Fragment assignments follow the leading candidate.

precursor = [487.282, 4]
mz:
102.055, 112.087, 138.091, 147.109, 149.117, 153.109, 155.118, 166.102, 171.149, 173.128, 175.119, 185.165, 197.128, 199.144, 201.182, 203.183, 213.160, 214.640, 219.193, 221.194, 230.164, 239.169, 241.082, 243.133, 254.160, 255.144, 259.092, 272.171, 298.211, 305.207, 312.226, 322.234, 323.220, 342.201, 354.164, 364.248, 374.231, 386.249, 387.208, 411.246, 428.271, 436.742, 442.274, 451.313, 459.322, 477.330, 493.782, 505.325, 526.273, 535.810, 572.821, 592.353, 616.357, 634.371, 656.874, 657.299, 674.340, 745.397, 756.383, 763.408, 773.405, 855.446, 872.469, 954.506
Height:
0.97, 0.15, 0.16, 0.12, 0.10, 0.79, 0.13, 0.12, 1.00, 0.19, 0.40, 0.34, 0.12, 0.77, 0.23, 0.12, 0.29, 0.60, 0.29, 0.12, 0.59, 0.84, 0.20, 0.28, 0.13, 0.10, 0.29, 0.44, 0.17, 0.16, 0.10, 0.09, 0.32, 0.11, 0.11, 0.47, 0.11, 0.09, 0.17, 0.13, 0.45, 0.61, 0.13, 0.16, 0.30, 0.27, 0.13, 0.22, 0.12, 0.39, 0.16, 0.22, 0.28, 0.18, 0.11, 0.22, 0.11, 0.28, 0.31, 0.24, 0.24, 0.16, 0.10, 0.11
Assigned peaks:
E immonium	102.055
R-NH3 immonium	112.087
y1	175.119
y3^2	214.640
y2-H2O	254.160
y2-NH3	255.144
y2	272.171
VVV internal	298.211
LVV internal	312.226
ELV internal	342.201
a1	364.248
y6^2	387.208
y3-NH3	411.246
y3	428.271
y7^2	436.742
a2	477.330
b2	505.325
y4-NH3	526.273
y9^2	535.810
y10^2	592.353
b3-H2O	616.357
b3	634.371
y11^2	656.874
y5	674.340
b4-H2O	745.397
y6-NH3	756.383
b4	763.408
y6	773.405
y7-NH3	855.446
y7	872.469
y8-NH3	954.506
Proposed peptides:
1) [iTRAQ8plex]-SIEELVVVVMDRPR	confident
Modifications: an iTRAQ 8-plex tag on the N-terminus; Chemical formula: C78[13C]7H148N23[15N]O25S; Monoisotopic mass: 1945.0973 Da; Cleavages seen: 10 of 13; From protein: D-fructose 1,6-bisphosphatase class 2/sedoheptulose 1,7-bisphosphatase (MAE_30020, B0JKN5); Position in protein: 165-178; Taxon: Microcystis aeruginosa

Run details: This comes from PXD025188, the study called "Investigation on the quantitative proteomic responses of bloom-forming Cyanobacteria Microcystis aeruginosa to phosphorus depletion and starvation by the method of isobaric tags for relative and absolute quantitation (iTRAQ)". Sample species: Microcystis aeruginosa. The study asks how phosphorus limitation changes the proteome of the bloom-forming cyanobacterium Microcystis aeruginosa FACHB-905 and its microcystin production. Cultures were grown for 7 days at 5.4, 0.054 or 0 mg/L phosphorus, and biological replicates were combined in one 8-plex iTRAQ experiment. The runs are the 15 SCX fractions of that single labelled mixture. Sample conditions: strain: FACHB-905; material: cells; medium: BG-11 with varied phosphorus; time: 7 days; mixed conditions: phosphorus 5.4 mg/L (2 replicates), 0.054 mg/L (3 replicates), 0 mg/L (3 replicates); fraction: SCX fraction 10. The sample was digested using trypsin. The instrument in this experiment was Q Exactive HF; ions were fragmented by HCD.